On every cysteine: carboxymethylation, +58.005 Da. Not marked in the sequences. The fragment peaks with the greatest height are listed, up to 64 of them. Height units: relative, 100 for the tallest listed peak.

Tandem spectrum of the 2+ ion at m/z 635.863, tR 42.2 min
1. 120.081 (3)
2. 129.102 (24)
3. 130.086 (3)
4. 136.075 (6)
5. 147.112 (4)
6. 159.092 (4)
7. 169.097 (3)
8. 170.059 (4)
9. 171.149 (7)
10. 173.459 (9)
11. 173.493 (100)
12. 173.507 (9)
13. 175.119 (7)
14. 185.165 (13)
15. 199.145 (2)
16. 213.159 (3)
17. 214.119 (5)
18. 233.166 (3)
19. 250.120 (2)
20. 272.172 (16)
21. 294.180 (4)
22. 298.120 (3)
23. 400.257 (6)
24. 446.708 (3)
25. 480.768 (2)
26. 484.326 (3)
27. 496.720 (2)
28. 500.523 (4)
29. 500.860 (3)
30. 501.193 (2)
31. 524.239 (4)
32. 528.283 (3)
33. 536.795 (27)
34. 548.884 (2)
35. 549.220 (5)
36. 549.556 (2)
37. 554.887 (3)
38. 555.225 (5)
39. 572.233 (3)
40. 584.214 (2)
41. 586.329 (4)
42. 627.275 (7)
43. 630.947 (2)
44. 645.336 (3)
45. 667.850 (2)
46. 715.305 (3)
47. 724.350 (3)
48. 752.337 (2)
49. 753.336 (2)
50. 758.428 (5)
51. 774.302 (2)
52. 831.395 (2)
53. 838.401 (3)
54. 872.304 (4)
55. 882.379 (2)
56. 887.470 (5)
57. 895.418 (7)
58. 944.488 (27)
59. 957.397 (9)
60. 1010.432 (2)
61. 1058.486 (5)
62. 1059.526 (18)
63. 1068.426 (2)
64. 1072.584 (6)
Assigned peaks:
- y1 +R, 175.119
- y4 +PVL, 484.326
- y5 +C, 645.336
- y6 +L, 758.428
- y7 +E, 887.470
- y8 +G, 944.488
- y9 +K, 1072.584
- y9^2+, 536.795
- y10^2+ +V, 586.329
- b2 +VV, 199.145
- y9-NH3^2+, 528.283
- a2, 171.149
Potential peptides:
1) VVKGELCPVLR - 0.99
Calculated monoisotopic mass: 1269.7115 Da
Explained intensity: 22%
Protein match: BPI fold containing family B member 1 (BPIFB1, A0A4X1T1S8)
Residues: 190-200
Protein's organism: Sus scrofa

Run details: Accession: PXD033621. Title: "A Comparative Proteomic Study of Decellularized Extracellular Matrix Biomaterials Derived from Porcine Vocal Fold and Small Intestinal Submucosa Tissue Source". This one is from Sus scrofa. Vocal fold dECM made by NaCl lysis, nuclease and isopropanol washes, then cryomilling. Lysates run as a single stacking gel band, reduced with DTT, alkylated with iodoacetic acid, trypsin digested. Nano-LC C18 3 h gradient, Orbitrap Fusion, HCD top speed. Recorded for this sample: material: vocal fold; treatment: native (not decellularized). For digestion, trypsin was used. Run on Orbitrap Fusion.